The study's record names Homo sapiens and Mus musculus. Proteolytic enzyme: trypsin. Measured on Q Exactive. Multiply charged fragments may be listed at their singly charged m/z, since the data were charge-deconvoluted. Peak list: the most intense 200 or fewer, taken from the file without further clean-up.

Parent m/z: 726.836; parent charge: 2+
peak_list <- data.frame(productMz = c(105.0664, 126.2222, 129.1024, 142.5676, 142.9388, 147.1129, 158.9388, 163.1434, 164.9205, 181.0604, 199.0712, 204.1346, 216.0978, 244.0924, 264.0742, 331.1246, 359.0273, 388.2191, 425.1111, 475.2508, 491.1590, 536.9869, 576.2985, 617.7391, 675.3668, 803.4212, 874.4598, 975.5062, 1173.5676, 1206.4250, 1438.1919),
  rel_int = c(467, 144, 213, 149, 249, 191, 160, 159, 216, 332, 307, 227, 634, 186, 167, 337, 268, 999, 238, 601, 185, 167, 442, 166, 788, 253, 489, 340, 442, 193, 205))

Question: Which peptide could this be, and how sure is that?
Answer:
1. SQDM[+15.9949]TAQVTSPSGK, 99%

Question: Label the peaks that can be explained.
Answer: 129.10 [y1-H2O] | 147.11 [y1] | 199.07 [b2-NH3] | 204.13 [y2] | 216.10 [b2] | 244.09 [QD internal] | 331.12 [b3] | 388.22 [y4] | 475.25 [y5] | 576.30 [y6] | 675.37 [y7] | 803.42 [y8] | 874.46 [y9] | 975.51 [y10] | 1173.57 [y12-CH4SO]

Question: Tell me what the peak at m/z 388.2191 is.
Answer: Peak at m/z 388.2191, assigned y4: the last 4 residues (PSGK), charge 1+.